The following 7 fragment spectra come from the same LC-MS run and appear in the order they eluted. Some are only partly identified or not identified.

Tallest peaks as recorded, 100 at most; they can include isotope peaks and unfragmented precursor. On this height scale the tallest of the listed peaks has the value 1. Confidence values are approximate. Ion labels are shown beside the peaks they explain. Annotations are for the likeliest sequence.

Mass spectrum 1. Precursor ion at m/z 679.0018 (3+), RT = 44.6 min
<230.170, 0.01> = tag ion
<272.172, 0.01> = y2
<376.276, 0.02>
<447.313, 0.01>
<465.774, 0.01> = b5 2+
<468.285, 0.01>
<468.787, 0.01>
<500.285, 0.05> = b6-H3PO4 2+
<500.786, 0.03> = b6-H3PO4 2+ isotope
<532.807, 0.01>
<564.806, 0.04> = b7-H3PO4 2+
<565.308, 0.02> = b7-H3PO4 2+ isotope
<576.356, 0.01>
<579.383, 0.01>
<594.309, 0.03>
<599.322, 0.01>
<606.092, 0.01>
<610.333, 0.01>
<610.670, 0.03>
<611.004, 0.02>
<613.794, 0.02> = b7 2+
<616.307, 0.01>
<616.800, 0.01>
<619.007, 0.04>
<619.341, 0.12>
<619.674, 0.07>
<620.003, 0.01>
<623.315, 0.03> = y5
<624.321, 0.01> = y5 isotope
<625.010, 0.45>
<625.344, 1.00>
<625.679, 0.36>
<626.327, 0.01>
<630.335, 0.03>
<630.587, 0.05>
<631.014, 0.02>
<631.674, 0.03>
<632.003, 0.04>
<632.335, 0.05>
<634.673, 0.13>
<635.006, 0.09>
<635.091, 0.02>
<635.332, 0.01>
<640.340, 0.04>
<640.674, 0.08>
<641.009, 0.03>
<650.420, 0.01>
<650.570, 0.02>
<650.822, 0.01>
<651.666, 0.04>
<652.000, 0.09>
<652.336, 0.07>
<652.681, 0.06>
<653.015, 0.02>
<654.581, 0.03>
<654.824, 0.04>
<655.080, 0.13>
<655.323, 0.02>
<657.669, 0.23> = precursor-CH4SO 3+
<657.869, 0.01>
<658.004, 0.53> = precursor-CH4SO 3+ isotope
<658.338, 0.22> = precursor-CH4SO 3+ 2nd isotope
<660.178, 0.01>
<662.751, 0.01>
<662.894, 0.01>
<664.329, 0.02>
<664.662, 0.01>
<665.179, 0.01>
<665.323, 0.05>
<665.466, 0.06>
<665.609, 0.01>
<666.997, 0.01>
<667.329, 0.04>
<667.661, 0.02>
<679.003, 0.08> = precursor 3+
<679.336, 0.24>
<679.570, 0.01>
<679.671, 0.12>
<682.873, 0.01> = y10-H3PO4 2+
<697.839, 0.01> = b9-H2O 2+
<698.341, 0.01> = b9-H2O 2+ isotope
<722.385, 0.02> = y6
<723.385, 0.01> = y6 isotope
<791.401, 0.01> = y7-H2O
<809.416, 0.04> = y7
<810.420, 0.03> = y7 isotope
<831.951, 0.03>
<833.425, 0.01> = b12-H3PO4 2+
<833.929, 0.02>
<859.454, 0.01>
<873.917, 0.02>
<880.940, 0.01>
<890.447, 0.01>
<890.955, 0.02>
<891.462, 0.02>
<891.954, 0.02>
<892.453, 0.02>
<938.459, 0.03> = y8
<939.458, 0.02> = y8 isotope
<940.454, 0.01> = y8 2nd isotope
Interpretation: [Acetyl]-M[Oxidation]INRK[TMT6plex]S[Phospho]ESVSYTPR - 90%

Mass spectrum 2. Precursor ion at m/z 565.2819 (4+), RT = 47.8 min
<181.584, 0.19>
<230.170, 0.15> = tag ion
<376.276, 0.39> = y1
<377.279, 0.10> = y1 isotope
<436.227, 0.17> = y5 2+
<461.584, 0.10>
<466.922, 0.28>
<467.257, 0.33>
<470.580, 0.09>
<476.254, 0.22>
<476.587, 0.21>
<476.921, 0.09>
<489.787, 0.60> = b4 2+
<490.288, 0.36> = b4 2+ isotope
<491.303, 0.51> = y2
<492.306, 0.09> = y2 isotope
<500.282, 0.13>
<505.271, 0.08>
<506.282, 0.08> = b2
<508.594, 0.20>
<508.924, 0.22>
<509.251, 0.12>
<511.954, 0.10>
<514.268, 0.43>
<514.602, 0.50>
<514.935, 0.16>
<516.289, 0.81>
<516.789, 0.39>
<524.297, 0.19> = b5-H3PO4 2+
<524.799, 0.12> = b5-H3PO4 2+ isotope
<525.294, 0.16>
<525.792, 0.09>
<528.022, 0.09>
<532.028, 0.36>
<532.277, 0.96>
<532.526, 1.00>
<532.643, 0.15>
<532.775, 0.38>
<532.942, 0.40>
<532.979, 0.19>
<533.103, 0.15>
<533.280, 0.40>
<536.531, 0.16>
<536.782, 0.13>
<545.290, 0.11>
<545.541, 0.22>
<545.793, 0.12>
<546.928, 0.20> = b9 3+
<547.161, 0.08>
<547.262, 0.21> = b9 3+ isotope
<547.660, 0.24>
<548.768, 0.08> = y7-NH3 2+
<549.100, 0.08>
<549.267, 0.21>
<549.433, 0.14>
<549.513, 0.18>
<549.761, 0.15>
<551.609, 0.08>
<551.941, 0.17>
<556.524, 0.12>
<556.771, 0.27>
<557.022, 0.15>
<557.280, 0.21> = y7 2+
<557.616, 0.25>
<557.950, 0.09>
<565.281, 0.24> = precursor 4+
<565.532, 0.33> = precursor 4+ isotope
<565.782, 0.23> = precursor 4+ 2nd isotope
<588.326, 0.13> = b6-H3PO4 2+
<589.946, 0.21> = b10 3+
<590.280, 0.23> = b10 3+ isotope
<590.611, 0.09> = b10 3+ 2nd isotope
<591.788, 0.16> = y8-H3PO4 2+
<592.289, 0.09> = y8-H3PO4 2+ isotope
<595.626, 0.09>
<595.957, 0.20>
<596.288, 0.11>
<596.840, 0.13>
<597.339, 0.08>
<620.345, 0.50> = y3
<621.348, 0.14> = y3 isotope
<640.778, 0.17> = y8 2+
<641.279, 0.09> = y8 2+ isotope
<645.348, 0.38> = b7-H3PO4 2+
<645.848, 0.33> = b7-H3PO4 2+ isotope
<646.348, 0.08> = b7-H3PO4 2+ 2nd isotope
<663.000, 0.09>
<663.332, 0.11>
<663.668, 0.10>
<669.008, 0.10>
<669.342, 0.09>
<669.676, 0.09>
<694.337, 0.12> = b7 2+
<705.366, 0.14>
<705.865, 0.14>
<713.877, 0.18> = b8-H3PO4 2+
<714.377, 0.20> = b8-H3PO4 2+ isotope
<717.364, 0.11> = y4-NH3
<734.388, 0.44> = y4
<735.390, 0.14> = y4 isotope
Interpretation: [TMT6plex]-EFK[TMT6plex]DS[Phospho]QNHNEDK[TMT6plex] - 99%

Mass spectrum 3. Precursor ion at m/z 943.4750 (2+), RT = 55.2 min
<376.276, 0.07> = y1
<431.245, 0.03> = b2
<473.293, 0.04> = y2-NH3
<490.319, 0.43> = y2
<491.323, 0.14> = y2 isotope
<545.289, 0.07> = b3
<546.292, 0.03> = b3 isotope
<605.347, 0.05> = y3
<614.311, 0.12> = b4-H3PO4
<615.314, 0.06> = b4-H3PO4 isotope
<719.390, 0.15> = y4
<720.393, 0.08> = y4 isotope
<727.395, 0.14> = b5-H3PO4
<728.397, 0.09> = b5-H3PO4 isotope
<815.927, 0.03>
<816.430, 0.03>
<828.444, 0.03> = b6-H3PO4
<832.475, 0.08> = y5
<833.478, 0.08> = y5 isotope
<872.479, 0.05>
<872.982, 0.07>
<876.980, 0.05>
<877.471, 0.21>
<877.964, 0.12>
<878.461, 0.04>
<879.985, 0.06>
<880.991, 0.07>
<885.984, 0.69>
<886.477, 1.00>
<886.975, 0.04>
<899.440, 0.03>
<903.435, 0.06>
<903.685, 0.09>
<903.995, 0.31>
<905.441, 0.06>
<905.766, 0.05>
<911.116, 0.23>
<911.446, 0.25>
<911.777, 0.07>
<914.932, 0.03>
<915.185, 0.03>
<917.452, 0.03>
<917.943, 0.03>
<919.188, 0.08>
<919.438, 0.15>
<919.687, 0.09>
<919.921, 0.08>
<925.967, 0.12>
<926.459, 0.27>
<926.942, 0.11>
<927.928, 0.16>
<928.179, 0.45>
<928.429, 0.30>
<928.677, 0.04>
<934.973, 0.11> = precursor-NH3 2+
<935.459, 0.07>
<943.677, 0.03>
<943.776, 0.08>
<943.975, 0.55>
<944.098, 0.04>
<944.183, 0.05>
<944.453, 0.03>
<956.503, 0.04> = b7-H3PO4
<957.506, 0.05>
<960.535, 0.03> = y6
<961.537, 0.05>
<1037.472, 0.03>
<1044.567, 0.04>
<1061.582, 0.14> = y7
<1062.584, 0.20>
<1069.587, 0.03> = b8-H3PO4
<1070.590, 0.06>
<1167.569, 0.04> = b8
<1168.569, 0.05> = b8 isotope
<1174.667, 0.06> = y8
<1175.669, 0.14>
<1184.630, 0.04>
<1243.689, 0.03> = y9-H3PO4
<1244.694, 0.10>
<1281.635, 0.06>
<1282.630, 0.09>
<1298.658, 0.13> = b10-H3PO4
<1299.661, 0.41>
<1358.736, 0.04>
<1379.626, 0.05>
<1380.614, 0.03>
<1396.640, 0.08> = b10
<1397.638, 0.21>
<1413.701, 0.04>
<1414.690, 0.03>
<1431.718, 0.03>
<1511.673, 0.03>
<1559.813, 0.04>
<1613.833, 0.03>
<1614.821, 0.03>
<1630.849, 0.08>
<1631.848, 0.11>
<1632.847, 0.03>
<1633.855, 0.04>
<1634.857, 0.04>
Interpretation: [TMT6plex]-SNNS[Phospho]ITQINDNK[TMT6plex] - 99%

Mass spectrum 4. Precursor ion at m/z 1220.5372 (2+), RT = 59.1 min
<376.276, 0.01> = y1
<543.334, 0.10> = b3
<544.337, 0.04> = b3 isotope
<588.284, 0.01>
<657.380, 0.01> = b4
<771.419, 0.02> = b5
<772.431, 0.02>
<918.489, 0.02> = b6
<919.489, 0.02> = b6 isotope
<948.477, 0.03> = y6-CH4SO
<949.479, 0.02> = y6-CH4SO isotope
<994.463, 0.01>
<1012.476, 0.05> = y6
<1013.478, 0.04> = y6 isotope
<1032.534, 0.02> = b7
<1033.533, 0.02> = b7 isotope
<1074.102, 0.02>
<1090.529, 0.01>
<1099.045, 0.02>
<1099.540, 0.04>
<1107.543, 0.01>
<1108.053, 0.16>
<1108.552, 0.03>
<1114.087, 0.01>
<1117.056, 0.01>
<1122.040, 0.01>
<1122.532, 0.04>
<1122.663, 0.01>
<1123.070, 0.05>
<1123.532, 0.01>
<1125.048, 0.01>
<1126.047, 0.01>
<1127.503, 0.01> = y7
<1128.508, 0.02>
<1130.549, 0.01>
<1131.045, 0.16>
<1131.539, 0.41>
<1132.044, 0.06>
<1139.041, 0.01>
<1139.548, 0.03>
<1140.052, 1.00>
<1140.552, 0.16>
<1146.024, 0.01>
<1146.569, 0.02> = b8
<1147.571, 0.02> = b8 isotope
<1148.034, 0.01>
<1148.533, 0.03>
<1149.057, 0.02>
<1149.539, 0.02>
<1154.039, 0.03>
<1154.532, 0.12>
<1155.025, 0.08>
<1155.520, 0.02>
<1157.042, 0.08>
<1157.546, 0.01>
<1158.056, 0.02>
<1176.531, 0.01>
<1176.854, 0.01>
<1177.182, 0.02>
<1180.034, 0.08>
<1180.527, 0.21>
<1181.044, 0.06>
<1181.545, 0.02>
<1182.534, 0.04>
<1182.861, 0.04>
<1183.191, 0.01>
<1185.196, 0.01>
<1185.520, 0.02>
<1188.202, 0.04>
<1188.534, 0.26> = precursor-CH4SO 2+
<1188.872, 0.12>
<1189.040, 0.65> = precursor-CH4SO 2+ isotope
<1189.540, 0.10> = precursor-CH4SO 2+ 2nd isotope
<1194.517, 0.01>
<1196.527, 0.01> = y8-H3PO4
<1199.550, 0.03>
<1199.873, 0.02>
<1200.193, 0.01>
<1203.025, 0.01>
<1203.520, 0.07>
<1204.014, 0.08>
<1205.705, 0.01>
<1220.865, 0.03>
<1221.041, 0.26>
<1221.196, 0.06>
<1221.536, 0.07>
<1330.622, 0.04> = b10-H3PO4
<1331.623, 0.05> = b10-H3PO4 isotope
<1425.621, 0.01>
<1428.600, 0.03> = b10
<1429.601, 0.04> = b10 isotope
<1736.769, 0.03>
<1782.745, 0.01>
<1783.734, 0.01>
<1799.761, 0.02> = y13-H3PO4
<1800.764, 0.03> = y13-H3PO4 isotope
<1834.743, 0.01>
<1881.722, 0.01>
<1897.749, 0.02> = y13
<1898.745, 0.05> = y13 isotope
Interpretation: [TMT6plex]-VVDNNFNNS[Phospho]DM[Oxidation]NNNM[Oxidation]K[TMT6plex] - 90%

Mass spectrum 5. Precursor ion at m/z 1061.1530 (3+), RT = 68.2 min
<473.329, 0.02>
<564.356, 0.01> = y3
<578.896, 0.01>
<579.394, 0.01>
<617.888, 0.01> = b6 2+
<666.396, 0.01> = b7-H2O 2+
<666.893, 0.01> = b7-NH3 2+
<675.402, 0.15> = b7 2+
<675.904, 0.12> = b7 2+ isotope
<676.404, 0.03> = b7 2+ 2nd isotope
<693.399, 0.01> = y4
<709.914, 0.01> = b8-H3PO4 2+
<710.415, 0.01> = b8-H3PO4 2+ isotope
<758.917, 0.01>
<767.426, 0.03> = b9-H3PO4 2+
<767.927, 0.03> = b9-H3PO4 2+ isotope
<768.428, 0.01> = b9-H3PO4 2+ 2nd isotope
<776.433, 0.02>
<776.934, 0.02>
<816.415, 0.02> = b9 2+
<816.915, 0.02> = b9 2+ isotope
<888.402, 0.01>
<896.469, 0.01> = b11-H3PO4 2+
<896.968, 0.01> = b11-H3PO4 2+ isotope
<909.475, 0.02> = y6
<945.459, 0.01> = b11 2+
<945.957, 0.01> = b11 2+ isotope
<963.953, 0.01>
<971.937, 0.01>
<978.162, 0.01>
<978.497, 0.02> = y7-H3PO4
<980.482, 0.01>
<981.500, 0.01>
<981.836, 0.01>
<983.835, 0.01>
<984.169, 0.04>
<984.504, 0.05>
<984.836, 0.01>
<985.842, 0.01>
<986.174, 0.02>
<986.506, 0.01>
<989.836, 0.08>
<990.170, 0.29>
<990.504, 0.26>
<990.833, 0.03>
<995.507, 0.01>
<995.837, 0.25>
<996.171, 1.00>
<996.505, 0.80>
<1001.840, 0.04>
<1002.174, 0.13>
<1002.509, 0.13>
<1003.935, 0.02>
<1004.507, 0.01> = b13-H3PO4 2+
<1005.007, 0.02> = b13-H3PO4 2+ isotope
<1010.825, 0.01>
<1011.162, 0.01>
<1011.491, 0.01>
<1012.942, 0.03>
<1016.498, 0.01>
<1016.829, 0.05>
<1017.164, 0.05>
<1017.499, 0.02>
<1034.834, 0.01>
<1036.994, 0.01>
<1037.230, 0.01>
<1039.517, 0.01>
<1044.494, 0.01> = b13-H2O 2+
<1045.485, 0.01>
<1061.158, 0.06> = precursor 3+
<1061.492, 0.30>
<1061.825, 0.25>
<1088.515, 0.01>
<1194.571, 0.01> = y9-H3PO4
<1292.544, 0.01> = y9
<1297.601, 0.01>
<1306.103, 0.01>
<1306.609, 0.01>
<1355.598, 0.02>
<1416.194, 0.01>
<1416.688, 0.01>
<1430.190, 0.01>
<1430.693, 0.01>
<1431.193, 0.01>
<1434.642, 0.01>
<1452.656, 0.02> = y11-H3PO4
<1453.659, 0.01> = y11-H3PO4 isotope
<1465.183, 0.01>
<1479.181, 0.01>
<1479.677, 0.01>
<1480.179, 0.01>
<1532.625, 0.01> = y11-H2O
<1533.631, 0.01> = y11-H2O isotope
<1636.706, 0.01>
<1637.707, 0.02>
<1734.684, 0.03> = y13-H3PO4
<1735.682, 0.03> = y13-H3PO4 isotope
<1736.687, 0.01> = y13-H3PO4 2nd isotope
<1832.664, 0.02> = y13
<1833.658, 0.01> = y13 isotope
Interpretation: [TMT6plex]-K[TMT6plex]RTNIYDS[Phospho]DEESES[Phospho]SEETSK[TMT6plex] - 70%; alternatively [TMT6plex]-K[TMT6plex]RTNIYDS[Phospho]DEES[Phospho]ESSEETSK[TMT6plex] - 15%; alternatively something else - 15%
Too few site-determining ions to place the modification firmly.

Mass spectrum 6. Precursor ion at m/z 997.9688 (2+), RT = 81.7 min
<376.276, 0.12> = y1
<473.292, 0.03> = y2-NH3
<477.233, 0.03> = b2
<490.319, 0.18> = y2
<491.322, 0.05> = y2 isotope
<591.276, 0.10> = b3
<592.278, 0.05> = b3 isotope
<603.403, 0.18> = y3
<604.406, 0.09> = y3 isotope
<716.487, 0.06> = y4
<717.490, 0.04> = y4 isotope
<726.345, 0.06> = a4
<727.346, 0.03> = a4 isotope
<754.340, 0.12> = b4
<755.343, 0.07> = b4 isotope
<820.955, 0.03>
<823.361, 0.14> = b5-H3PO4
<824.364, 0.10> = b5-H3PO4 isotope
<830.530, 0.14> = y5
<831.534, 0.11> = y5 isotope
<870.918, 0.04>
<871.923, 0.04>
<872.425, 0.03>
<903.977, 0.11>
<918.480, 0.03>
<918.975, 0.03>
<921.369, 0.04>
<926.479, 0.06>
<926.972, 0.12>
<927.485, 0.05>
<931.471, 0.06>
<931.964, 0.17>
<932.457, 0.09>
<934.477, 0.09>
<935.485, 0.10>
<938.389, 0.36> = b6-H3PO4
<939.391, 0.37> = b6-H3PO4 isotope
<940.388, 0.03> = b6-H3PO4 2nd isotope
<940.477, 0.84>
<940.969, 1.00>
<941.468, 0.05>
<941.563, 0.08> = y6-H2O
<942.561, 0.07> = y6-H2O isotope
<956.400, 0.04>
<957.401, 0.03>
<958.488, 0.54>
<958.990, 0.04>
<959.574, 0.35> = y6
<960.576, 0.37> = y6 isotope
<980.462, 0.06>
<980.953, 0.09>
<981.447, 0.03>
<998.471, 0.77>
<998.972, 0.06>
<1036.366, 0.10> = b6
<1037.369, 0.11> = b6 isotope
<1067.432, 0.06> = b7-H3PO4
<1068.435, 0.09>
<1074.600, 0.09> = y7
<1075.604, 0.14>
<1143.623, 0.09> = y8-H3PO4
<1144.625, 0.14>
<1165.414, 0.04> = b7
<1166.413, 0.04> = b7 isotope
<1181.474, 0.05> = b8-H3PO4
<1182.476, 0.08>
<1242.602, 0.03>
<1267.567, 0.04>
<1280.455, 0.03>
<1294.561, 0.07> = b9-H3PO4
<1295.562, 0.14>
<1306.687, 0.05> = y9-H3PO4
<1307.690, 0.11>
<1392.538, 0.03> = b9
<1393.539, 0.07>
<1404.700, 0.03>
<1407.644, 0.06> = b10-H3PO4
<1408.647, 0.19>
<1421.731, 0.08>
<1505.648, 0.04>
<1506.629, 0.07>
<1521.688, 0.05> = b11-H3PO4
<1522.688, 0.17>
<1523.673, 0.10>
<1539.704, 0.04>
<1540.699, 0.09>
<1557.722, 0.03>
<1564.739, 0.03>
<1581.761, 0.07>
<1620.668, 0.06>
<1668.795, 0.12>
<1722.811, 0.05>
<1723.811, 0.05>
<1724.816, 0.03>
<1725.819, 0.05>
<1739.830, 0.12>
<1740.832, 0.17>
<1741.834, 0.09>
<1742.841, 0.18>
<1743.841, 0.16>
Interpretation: [TMT6plex]-SC[Carbamidomethyl]NYS[Phospho]DENILNK[TMT6plex] - 99%

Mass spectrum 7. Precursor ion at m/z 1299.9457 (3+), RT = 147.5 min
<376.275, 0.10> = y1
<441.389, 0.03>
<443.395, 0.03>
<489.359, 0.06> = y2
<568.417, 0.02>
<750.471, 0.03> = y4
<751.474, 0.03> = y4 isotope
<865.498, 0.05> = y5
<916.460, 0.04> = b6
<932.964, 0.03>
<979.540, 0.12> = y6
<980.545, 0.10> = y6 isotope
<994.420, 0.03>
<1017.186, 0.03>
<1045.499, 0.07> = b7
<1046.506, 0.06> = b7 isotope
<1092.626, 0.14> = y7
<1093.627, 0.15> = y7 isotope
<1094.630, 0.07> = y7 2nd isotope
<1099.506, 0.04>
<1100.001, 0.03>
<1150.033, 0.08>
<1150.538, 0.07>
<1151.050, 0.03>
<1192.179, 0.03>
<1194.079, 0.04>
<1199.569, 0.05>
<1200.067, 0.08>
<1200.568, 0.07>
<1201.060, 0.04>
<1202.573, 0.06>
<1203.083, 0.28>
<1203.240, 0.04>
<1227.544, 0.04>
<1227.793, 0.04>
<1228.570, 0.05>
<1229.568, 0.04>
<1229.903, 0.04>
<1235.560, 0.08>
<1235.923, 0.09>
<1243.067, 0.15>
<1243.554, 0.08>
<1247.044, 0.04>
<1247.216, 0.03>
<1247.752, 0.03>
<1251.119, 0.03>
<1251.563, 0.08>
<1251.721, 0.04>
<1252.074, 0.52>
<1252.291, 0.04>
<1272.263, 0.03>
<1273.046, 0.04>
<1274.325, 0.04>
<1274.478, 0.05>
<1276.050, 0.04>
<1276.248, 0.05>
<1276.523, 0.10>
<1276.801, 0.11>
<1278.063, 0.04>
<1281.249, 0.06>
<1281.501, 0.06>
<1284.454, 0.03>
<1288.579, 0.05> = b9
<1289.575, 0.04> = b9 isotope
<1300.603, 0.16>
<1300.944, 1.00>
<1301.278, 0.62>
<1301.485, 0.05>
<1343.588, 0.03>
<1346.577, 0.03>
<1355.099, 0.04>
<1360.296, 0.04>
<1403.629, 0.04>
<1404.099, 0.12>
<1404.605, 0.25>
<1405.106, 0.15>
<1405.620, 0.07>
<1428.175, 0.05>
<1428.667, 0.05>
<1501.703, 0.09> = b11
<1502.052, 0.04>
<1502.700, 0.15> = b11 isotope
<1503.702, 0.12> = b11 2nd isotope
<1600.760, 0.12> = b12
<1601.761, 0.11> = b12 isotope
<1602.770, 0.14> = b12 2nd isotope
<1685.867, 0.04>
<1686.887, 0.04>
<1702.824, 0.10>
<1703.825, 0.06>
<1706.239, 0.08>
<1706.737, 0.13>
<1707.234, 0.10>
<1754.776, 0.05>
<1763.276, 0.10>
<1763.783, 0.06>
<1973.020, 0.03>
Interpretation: [TMT6plex]-NETNDLENENVVTSMDVS[Phospho]YENVLNDNFIK[TMT6plex] - 40%; alternatively [TMT6plex]-NETNDLENENVVTS[Phospho]MDVSYENVLNDNFIK[TMT6plex] - 35%; alternatively [TMT6plex]-NETNDLENENVVT[Phospho]SMDVSYENVLNDNFIK[TMT6plex] - 5%; alternatively something else - 20%
Too few site-determining ions to place the modification firmly.

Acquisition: Origin (species): Plasmodium falciparum 3D7. Sample details: strain: 3D7 DiCre PP7-HA:loxP; material: schizonts (saponin-lysed parasite pellet); medium: RPMI 1640 with Albumax II in human erythrocytes; extract: SMOAC phosphopeptide enrichment, basic reversed-phase fractionation; tmt channels: vehicle (DMSO) vs rapamycin-induced PP7 disruption, 5 each; fraction: fraction 4. Digestion enzyme: trypsin. The instrument in this experiment was Orbitrap Eclipse; ions were fragmented by CID.